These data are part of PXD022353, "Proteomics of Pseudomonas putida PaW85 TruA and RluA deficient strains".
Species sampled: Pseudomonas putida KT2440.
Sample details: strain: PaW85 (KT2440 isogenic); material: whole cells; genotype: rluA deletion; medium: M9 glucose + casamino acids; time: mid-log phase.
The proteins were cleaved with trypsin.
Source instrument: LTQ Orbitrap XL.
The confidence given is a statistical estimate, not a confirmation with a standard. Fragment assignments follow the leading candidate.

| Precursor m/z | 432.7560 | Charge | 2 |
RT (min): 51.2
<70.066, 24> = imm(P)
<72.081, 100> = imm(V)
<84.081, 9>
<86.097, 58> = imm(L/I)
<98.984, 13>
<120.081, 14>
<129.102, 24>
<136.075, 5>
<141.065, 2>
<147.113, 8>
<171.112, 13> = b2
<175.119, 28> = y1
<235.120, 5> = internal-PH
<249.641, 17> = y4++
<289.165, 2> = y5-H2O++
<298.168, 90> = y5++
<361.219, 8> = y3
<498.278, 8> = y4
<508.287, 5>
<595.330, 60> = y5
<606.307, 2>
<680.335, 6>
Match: LGVPHSVR [very high]
Modifications: none
Calculated mass: 863.4977 Da
Error: -0.3 ppm
Bonds covered: 5 of 7
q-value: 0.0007
Source protein: Cell division protein FtsA (ftsA, Q88N72)
Protein's organism: Pseudomonas putida
Precursor neutral mass: 863.497 Da
Residues whose order the peaks leave open: L1-G2, S6-V7